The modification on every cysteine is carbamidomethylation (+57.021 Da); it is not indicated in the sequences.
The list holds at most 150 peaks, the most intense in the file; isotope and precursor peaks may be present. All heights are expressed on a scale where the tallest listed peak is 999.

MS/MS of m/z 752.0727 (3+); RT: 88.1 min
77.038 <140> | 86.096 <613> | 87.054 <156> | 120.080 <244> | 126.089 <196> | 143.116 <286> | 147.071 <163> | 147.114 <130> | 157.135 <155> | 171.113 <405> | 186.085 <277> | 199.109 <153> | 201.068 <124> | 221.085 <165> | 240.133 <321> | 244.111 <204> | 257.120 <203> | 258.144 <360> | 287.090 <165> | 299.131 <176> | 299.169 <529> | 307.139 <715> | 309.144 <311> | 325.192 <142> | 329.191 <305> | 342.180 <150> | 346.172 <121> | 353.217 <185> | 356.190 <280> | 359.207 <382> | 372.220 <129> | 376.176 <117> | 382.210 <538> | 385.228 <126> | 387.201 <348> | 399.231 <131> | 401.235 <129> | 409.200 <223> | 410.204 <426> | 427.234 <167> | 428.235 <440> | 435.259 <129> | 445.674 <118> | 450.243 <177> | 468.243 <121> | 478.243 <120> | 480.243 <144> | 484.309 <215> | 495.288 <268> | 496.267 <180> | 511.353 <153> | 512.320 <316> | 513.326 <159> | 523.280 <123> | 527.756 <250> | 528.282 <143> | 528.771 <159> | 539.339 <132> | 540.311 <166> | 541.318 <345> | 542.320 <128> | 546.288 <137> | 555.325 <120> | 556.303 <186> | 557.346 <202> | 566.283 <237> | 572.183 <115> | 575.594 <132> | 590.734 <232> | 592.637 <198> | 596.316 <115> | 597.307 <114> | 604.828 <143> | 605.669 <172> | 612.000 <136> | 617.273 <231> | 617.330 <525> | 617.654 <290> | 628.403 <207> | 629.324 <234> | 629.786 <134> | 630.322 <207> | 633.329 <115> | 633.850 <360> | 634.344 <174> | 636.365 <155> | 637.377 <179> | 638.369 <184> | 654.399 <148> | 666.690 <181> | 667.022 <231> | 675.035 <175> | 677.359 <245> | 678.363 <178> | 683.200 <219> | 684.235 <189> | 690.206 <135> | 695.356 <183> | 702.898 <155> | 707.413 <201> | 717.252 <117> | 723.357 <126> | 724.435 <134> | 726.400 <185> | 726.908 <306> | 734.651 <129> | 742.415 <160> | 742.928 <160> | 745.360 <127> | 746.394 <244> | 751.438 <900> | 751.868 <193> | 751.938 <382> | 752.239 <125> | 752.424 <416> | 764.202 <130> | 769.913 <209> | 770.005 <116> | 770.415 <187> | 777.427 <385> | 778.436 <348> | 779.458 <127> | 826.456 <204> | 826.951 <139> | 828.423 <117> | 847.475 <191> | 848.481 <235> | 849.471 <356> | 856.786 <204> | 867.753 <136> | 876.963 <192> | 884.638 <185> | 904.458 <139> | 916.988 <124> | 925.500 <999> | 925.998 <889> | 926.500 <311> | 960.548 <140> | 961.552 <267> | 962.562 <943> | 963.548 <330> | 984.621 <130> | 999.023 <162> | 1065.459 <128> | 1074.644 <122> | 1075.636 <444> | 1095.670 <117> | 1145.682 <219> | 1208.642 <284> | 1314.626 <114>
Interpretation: GLSFPTISSVGPNAAIIHYGPR
How sure: 0.99
Next best: none
Calculated monoisotopic mass: 2253.1906 Da; Protein: Putative Xaa-Pro aminopeptidase P (L484_009039, W9RAY7); Precursor neutral mass: 2253.196 Da
Annotated peaks:
329.19: y3
629.32: y5
556.30: y10^2
1208.64: y11
604.83: y11^2
633.33: y12^2
726.40: y14^2
769.91: y15^2
826.46: y16^2
876.96: y17^2
925.50: y18^2
999.02: y19^2
171.11: b2
258.14: b3
596.32: y11-17^2
916.99: y18-17^2
240.13: b3-18
387.20: b4-18
143.12: a2
746.39: precursor-17^3
86.10: imm L/I
87.05: imm N
120.08: imm F
726.91: y14^2 M+1
770.42: y15^2 M+1
826.95: y16^2 M+1
926.00: y18^2 M+1
926.50: y18^2 M+2

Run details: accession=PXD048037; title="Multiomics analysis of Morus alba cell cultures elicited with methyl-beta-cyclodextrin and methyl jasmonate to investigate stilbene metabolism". The sample derives from Morus alba. The sample: material: suspension culture cells; extract: total protein, phenol extraction, tryptic digest. Proteins were proteolysed with trypsin. Fragmentation was carried out by CID, with 6550 iFunnel Q-TOF LC/MS as the instrument.